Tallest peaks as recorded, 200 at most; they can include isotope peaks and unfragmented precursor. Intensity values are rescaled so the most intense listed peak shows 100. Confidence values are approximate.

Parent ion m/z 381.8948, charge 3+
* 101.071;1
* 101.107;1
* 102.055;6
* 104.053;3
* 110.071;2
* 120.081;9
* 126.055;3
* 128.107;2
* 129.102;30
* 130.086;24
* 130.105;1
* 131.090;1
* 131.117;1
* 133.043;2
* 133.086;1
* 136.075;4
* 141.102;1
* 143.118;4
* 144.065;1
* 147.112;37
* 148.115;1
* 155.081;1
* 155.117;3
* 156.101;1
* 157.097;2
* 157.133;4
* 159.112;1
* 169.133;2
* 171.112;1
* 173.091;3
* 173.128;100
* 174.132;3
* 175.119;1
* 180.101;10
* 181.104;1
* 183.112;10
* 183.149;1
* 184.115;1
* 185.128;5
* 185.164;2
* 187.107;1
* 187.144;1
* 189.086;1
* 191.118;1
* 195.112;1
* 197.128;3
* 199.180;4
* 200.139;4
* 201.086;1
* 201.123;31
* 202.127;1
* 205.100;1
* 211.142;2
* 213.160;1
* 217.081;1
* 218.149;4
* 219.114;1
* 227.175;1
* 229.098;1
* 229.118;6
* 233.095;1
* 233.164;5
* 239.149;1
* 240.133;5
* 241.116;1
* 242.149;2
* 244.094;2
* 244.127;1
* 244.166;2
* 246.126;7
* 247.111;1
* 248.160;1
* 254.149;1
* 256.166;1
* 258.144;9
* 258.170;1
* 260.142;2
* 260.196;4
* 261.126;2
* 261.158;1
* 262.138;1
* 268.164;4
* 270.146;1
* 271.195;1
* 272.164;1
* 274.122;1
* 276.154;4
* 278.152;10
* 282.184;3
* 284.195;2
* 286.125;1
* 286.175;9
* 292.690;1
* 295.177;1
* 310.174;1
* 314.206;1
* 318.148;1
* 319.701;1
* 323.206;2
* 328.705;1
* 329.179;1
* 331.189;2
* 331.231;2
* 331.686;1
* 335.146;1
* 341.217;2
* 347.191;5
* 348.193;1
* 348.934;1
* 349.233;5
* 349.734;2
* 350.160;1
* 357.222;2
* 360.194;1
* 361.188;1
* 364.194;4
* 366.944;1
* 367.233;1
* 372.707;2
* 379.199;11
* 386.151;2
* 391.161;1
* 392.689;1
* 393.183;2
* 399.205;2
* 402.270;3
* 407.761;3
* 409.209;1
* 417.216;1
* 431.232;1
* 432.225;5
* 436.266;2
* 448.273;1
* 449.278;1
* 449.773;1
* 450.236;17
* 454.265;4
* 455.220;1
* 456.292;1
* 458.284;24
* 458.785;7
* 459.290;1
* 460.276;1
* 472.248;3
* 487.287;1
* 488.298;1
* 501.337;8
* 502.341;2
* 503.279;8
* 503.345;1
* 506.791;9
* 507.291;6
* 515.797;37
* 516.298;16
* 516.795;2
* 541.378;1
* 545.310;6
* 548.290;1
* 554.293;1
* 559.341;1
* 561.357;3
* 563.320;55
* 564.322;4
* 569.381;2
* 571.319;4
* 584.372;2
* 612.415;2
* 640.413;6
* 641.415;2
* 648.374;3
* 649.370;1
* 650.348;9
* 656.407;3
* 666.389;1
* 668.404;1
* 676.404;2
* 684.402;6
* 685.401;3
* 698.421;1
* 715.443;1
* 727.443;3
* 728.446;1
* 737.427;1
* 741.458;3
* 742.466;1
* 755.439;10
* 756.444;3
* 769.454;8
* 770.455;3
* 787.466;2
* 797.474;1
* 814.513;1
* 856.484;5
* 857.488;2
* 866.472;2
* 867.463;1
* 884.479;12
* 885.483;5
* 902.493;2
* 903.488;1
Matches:
- LDTVRVIAEK (99%)
Molecular formula: C50H90N14O16
Precursor mass error: -2.9 ppm
Intensity explained: 35%
From protein: Tight junction protein ZO-3 (TJP3, O95049)
Protein's organism: Homo sapiens
Fragment assignments:
ion	m/z
y1	147.112
y2	276.154
y3	347.191
y4	460.276
y5	559.341
y6	715.443
y7	814.513
y7(2+)	407.761
y8(2+)	458.284
y9(2+)	515.797
b2	229.118
b6	684.402
y1-H2O	129.102
y1-NH3	130.086
y2-H2O	258.144
y3-H2O	329.179
y6-NH3	698.421
y8-H2O(2+)	449.278
y8-NH3(2+)	449.773
y9-H2O(2+)	506.791
b6-H2O	666.389
a2	201.123
a6	656.407
internal VIA	284.195
internal TVR	357.222
internal TVRV	456.292
internal DTVR	472.248
imm. K	101.107
imm. E	102.055
y1-H2O iso1	130.105
y1-NH3 iso1	131.090
y1 iso1	148.115
a2 iso1	202.127
y3 iso1	348.193
y8(2+) iso1	458.785
y8(2+) iso2	459.290
y9-H2O(2+) iso1	507.291
y9(2+) iso1	516.298
y9(2+) iso2	516.795
b6 iso1	685.401

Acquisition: Material from Homo sapiens was analysed. Conditions of this sample: material: colorectal tissue, microdissected cells (FFPE); clinical group: normal mucosa. The proteins had been digested by trypsin. Fragmented by HCD.